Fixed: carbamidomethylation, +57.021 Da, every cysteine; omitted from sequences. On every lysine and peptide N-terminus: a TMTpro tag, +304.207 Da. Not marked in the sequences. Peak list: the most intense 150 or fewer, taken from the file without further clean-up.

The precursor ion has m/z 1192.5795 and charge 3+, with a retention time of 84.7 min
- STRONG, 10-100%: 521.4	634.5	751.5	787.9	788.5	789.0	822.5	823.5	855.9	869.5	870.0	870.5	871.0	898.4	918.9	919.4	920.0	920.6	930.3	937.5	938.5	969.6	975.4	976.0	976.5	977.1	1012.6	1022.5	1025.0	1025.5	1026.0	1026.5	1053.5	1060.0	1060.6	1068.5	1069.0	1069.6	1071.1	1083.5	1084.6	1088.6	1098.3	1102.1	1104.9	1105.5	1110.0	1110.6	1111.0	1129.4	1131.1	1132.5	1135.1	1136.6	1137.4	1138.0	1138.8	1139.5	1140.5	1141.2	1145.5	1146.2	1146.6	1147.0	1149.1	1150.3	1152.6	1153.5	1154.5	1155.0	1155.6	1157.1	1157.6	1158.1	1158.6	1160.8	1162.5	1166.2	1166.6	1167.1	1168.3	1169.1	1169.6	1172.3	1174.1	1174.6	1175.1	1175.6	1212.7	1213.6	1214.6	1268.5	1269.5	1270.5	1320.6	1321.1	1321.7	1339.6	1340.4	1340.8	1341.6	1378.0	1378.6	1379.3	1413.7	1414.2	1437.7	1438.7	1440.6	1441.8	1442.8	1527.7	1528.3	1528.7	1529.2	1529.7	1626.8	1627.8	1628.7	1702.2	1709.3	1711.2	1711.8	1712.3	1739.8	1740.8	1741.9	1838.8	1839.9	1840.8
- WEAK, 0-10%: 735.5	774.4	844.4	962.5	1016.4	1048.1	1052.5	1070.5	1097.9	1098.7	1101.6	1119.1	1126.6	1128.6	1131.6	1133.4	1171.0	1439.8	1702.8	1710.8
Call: TDITYANEPGAHYVLVSTADTDDAGPFQFR
Certainty: confident, 99%
Modifications: only the fixed ones
Chemical formula: C153[13C]7H236N38[15N]2O53
Calculated mass: 3574.7177 Da
Cleavages seen: 24 of 29
Source protein: CysO-cysteine peptidase (KY5_3053c, A0A291Q8M8)
Protein positions: 91-120
What each peak is:
m/z 1528.7: y28++
m/z 1025.5: b16++
m/z 1212.7: b8
m/z 1213.6: b8 isotope
m/z 1527.7: y14
m/z 976.0: b15++
m/z 1627.8: b28++
m/z 822.5: y7
m/z 1153.5: y10
m/z 920.0: y17++
m/z 1154.5: y10 isotope
m/z 1441.8: b25++
m/z 918.9: b14++
m/z 823.5: y7 isotope
m/z 1268.5: y11
m/z 869.5: b13++
m/z 1378.0: b23++
m/z 937.5: y8
m/z 787.9: b12++
m/z 1626.8: y15
m/z 1739.8: y16
m/z 1440.6: y13
m/z 1339.6: y12
m/z 938.5: y8 isotope
m/z 1340.4: y12 isotope
m/z 1083.5: b7
m/z 1437.7: b11
m/z 521.4: b2
m/z 1838.8: y17
m/z 898.4: b5
m/z 969.6: b6
m/z 751.5: y6
m/z 634.5: b3
m/z 1068.5: b17++
m/z 1105.5: y20++
m/z 1052.5: y9
m/z 1119.1: b18++
m/z 735.5: b4

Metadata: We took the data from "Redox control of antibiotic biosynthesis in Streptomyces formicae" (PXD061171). Derived from Streptomyces formicae. Recorded for this sample: material: whole-cell biomass; medium: SFM agar; time: 5 days growth. For digestion, trypsin was used. Which instrument and fragmentation? Orbitrap Eclipse and CID. Fragment m/z values are accurate only to about 0.5.